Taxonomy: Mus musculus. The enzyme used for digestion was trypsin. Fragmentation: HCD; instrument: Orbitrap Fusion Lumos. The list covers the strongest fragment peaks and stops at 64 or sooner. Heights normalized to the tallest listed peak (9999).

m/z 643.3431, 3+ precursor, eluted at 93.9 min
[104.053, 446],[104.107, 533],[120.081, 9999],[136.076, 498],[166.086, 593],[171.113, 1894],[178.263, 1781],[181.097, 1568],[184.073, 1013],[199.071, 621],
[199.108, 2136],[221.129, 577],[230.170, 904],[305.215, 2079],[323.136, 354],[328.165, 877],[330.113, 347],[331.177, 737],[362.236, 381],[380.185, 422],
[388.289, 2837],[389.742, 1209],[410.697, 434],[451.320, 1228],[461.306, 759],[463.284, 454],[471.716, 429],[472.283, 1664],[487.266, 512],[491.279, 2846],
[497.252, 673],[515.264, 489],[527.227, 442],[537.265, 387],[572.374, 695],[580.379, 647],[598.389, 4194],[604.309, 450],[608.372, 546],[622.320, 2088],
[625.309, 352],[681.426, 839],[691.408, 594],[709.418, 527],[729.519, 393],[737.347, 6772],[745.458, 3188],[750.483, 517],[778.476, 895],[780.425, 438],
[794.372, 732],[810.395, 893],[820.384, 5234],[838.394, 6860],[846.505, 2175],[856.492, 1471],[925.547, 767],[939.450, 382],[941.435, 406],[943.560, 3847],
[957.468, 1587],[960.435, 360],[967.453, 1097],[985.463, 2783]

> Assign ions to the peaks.
y1 166.086, y2 598.389, y3 745.458, y4 846.505, y5 943.560, y5^2 472.283, b1 362.236, b2 491.279, b3 622.320, b4 737.347, b5 838.394, b6 985.463, y2-H2O 580.379, y5-H2O 925.547, b3-H2O 604.309, b5-H2O 820.384, b6-H2O 967.453, a2 463.284, a5 810.395, a6 957.468, internal-PT-CO 171.113, internal-PT-H2O 181.097, internal-PT 199.108, internal-TFK(tmtpro) 681.426, internal-PTFK(tmtpro) 778.476, immonium M 104.053, immonium F 120.081, cleaved tag 305.215

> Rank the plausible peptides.
1) (tmtpro)-GEMDTFPTFK(tmtpro)F	0.99

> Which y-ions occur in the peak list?
y1, y2, y3, y4 and y5.

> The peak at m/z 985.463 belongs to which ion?
The ion observed at m/z 985.463 is b6. It represents the first 6 residues (GEMDTF), charge 1+.

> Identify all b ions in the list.
b1, b2, b3, b4, b5 and b6.

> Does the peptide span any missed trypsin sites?
1 left uncut: after K10.